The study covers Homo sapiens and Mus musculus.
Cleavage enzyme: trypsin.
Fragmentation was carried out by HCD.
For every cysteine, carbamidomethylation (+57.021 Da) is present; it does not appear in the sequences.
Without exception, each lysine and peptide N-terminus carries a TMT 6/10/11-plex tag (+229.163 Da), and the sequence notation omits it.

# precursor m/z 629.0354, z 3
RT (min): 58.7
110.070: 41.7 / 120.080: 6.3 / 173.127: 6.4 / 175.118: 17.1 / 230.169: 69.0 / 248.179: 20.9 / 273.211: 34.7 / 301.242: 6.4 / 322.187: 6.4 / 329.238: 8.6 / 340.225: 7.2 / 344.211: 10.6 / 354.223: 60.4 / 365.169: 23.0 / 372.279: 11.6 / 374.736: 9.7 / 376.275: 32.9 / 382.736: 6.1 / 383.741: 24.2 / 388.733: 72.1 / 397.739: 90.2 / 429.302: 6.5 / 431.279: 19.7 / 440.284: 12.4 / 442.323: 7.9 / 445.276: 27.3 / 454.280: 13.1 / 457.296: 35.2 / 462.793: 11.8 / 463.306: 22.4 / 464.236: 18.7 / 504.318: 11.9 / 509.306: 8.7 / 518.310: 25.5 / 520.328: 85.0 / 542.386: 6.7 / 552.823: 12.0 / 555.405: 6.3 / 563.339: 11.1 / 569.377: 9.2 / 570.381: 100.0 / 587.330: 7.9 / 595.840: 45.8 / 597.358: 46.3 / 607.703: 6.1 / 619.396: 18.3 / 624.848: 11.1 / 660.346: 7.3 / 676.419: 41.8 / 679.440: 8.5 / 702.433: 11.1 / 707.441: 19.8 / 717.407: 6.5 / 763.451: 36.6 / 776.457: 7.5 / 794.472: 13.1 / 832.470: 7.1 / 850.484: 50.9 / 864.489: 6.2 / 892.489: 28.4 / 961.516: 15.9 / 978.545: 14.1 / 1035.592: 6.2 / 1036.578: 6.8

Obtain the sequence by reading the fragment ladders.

The precursor has m/z 629.0354 and charge 3+, which gives a neutral mass of 1884.084 Da.

y ladder, starting at 19.018 for water plus a proton, read from the C-terminus:
y1 376.275: +357.257 = K(+229.16)
y2 463.306: +87.031 = S
y3 520.328: +57.022 = G
y4 619.396: +99.068 = V
y5 676.419: +57.023 = G
y6 763.451: +87.032 = S
y7 850.484: +87.033 = S
y8 978.545: +128.061 = Q
From the last y ion up to MH+: 906.55 = a gap, not read here

b series (read from the N-terminus; start 1.007, a proton):
b1 344.211: +343.204 = N with the terminal +229.16
b2 457.296: +113.085 = L/I
b3 570.381: +113.085 = L/I
b4 707.441: +137.060 = H
b5 794.472: +87.031 = S

The complement of y 978.545 lies 113.08 from b 794.472: L/I

Matched peptide: NLLHSLQSSGVGSK. Calculated mass: 1884.083 Da. Caveat: nothing in these steps tells L from I.

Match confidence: secure
Assignments: [(570.381, "b3"), (397.739, "b5 2+"), (520.328, "y3"), (388.733, "b5-H2O 2+"), (230.169, "intact tag"), (354.223, "b4 2+"), (850.484, "y7"), (676.419, "y5"), (110.070, "imm(H)"), (763.451, "y6"), (457.296, "b2"), (376.275, "y1"), (445.276, "b6-H2O 2+"), (518.310, "b7 2+"), (463.306, "y2"), (707.441, "b4"), (619.396, "y4"), (961.516, "y8-NH3"), (978.545, "y8"), (454.280, "b6 2+"), (794.472, "b5"), (552.823, "b8-H2O 2+"), (624.848, "b10-H2O 2+"), (344.211, "b1"), (509.306, "b7-H2O 2+"), (679.440, "a4"), (776.457, "b5-H2O"), (832.470, "y7-H2O"), (542.386, "a3"), (429.302, "a2")]